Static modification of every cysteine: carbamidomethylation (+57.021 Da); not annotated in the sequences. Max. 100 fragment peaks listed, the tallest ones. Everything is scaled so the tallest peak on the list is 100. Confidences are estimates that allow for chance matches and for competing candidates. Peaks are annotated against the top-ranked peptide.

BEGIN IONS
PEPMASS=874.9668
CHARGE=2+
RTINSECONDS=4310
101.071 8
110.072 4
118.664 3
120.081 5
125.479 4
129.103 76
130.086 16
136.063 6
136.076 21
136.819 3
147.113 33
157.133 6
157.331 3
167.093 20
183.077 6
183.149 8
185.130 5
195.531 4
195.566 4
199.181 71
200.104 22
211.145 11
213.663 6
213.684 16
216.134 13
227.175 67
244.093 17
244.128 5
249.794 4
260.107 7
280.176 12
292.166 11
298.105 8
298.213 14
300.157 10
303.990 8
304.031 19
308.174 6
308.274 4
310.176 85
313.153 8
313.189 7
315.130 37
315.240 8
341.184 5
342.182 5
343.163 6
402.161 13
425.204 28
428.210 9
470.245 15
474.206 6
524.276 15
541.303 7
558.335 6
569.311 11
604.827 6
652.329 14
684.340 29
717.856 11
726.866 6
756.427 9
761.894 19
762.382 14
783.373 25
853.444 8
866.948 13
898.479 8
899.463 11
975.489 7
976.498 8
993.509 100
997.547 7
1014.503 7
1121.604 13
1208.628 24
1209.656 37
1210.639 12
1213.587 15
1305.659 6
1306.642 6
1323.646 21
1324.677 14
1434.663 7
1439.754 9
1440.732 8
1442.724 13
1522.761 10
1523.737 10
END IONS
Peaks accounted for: 147.11 [y1]; 310.18 [y2]; 425.20 [y3]; 524.28 [y4]; 652.33 [y5]; 783.37 [y6]; 993.51 [y8]; 1121.60 [y9]; 1208.63 [y10]; 604.83 [y10++]; 1323.65 [y11]; 1522.76 [y13]; 761.89 [y13++]; 227.18 [b2]; 298.21 [b3]; 541.30 [b5]; 756.43 [b7]; 1439.75 [b13]; 129.10 [y1-H2O]; 130.09 [y1-NH3]; 292.17 [y2-H2O]; 975.49 [y8-H2O]; 976.50 [y8-NH3]; 1305.66 [y11-H2O]; 1306.64 [y11-NH3]; 717.86 [y12-NH3++]; 199.18 [a2]; 157.13 [int(LA-CO)]; 183.15 [int(PI-CO)]; 185.13 [int(LA)]; 200.10 [int(AQ)]; 211.15 [int(PI)]; 216.13 [int(SK)]; 244.09 [int(QD)]; 260.11 [int(MQ)]; 313.19 [int(LAQ)]; 315.13 [int(AQD)]; 343.16 [int(QVD)]; 402.16 [int(AQDS)]; 470.25 [int(PIMQ)]; 474.21 [int(MQVD)]; 569.31 [int(PIMQV)]; 684.34 [int(PIMQVD)]; 101.07 [Q immonium]; 136.08 [Y immonium]
Top candidate: LLAQDSKPIMQVDYK 99%
Mods: none
Molecular formula: C78H129N19O24S
Theoretical neutral mass: 1747.9179 Da
Backbone bonds with an ion: 12 of 14
Protein match: Glycerol-3-phosphate dehydrogenase [NAD(P)+] (gpsA, A0AAI8QHT1)
Protein's organism: Helicobacter cinaedi
Order not fixed by the main ion series: P8-I9

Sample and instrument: The analysed material came from Helicobacter cinaedi CCUG 18818 = ATCC BAA-847. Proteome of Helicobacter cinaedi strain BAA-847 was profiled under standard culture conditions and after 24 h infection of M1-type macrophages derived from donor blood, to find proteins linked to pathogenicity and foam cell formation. Conditions of this sample: strain: ATCC BAA-847. The digestion used trypsin. The mass spectrometer used for acquisition was Q Exactive HF.